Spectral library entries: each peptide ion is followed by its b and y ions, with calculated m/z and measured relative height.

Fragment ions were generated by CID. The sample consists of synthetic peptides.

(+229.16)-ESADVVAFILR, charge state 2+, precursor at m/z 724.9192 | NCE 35
288.203 <2> = y2
359.213 <15> = b1
401.287 <3> = y3
446.245 <9> = b2
517.282 <7> = b3
548.355 <5> = y4
619.393 <9> = y5
632.309 <92> = b4
718.461 <3> = y6
731.377 <31> = b5
817.529 <100> = y7
830.446 <24> = b6
901.483 <47> = b7
932.556 <14> = y8
1003.594 <14> = y9
1048.551 <34> = b8
1090.625 <43> = y10
1161.635 <21> = b9
1274.719 <13> = b10

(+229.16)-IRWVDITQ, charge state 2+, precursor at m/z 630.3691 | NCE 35
248.124 <11> = y2
343.254 <11> = b1
392.755 <10> = b4^2
450.269 <100> = b5^2
459.246 <2> = y7^2
476.235 <2> = y4
499.355 <33> = b2
506.811 <26> = b6^2
557.335 <32> = b7^2
575.304 <40> = y5
685.435 <2> = b3
761.383 <1> = y6
784.503 <6> = b4
899.530 <17> = b5
917.484 <6> = y7
1012.614 <14> = b6
1113.662 <13> = b7

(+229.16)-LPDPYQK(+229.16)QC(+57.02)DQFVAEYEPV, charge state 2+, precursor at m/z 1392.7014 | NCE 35
555.334 <29> = b3
815.450 <1> = b5
852.445 <13> = b10^2
916.474 <4> = b11^2
943.509 <2> = b6
990.008 <11> = b12^2
1039.543 <20> = b13^2
1075.061 <15> = b14^2
1139.583 <17> = b15^2
1221.578 <27> = y18^2
1285.635 <100> = b17^2
1300.767 <2> = b7
1334.162 <3> = b18^2
1428.825 <2> = b8
1703.883 <11> = b10
1841.894 <1> = y13
1979.010 <1> = b12